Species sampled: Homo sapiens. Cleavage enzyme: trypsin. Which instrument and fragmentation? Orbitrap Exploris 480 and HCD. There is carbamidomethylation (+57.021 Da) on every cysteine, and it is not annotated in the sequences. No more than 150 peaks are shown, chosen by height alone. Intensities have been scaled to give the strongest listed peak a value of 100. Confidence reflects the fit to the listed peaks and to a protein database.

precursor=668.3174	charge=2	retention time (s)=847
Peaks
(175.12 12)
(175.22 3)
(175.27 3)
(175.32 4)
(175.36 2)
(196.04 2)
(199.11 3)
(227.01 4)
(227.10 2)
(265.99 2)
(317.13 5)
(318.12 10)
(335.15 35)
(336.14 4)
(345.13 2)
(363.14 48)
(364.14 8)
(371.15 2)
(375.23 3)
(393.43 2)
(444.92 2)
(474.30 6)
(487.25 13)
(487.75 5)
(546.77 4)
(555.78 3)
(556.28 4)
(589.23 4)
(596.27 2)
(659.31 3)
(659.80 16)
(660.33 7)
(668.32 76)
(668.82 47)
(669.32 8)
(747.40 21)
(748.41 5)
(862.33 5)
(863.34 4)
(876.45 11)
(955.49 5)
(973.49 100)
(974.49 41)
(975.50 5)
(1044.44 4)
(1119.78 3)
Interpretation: [Gln->pyro-Glu]-QNHPESGEVTVR
Certainty: 0.99
Modified residues: cyclisation to pyroglutamate on the N-terminus | Elemental formula: C55H86N18O21 | Calculated mass: 1334.6215 Da | Precursor mass error: -0.9 ppm | Matched intensity: 86% | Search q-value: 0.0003 | Taxon: Homo sapiens | Precursor neutral mass: 1334.620 Da | Residues whose order the peaks leave open: Q1-N2, P4-E5, S6-E8, T10-V11
Assignments:
175.12 y1
199.11 internal PE-28
227.10 internal PE
335.15 a3
345.13 b3-18
363.14 b3
364.14 b3+i
375.23 y3
474.30 y4
487.25 y9(2+)
487.75 y9(2+)+i
546.77 y10-18(2+)
555.78 y10(2+)
556.28 y10(2+)+i
589.23 b5
659.31 prec-18(2+)
659.80 prec-17(2+)
668.32 prec(2+)
668.82 prec(2+)+i
669.32 prec(2+)+2i
747.40 y7
862.33 b8
863.34 b8+i
973.49 y9
974.49 y9+i
975.50 y9+2i
1044.44 b10-18